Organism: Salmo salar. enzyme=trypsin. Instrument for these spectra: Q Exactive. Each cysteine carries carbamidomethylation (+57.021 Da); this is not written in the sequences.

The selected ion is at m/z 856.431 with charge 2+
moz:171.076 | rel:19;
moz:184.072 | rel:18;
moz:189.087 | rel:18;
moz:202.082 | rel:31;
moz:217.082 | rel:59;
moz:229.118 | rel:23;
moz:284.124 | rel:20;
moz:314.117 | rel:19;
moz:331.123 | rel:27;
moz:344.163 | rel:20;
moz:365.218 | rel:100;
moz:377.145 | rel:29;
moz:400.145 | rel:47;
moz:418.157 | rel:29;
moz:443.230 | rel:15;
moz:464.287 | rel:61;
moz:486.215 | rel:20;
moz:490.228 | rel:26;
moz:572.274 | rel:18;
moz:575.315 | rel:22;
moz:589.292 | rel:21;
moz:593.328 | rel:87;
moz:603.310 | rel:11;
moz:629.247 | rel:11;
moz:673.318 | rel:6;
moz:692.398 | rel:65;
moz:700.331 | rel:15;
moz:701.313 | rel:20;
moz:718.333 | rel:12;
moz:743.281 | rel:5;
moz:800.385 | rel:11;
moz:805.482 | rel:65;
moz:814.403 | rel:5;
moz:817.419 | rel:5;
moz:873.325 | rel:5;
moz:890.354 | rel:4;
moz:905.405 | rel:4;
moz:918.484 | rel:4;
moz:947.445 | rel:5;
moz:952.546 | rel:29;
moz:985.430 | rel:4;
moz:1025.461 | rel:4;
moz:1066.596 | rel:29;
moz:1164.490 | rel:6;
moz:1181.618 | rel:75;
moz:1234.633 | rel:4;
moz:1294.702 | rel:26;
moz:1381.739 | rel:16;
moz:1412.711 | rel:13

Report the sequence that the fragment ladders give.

Precursor m/z = 856.431, charge = 2+, neutral mass = 1710.847 Da.

y-ion series, C-terminus onward, starting at 19.018 (water plus a proton):
y? 365.218: +346.200 = residues left unassigned
y? 464.287: +99.069 = V
y? 593.328: +129.041 = E
y? 692.398: +99.070 = V
y? 805.482: +113.084 = L/I
y? 952.546: +147.064 = F
y? 1066.596: +114.050 = N
y? 1181.618: +115.022 = D
y? 1294.702: +113.084 = L/I
y? 1381.739: +87.037 = S
Gap from the last y ion to MH+: 330.12 = residues left unassigned

The b series is read from the N-terminus and starts from a proton (1.007):
b2 217.082: +216.075 = possibly D + T, or E + S (order not shown)
b3 331.123: +114.041 = N
b4 418.157: +87.034 = S

So far the sequence reads <216.075>NSLDNFLVEV<346.200>, with masses in place of the unread parts. Any L could be I.

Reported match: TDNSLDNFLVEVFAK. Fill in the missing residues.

- TD: calculated 216.075, observed 216.075
- FAK: calculated 346.200, observed 346.200
Peptide mass: 1710.846 Da (calculated).

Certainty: 99%
Annotation: 184.072: internal NS-H2O, 189.087: a2+, 202.082: internal NS, 217.082: b2+, 229.118: internal LD, 331.123: b3+, 365.218: y3+, 377.145: internal DNF, 400.145: b4-H2O+, 418.157: b4+, 464.287: y4+, 490.228: internal LDNF, 575.315: y5-H2O+, 593.328: y5+, 629.247: b6-NH3+, 692.398: y6+, 743.281: b7-NH3+, 805.482: y7+, 890.354: b8-NH3+, 952.546: y8+, 1066.596: y9+, 1181.618: y10+, 1294.702: y11+, 1381.739: y12+